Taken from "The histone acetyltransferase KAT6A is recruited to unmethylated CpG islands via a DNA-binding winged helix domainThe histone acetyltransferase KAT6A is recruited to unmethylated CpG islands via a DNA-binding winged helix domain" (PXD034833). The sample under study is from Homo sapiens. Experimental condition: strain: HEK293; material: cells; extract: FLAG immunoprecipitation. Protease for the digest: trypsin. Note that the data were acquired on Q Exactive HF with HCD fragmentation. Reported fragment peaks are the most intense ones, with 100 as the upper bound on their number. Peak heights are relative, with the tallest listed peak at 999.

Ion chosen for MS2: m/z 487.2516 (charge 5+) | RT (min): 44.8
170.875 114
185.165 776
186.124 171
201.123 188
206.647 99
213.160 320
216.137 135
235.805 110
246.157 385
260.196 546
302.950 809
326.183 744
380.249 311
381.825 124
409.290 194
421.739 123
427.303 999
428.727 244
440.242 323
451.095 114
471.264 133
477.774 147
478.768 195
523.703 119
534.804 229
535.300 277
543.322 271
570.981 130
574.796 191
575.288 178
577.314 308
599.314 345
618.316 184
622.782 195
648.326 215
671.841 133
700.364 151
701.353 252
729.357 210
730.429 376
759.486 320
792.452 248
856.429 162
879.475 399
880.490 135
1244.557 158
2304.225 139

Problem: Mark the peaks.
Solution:
y2: 260.196
y5: 577.314
y6(3+): 235.805
y7: 792.452
y8: 879.475
y8(2+): 440.242
y9(3+): 326.183
y11(2+): 574.796
y12(2+): 618.316
b2: 213.160
b8(2+): 477.774
b9(2+): 534.804
b10(2+): 599.314
b18(3+): 648.326
a2: 185.165
LS internal: 201.123

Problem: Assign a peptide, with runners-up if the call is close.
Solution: VLSKEFHLNESGDPSSKSTEIK
P(correct): 99%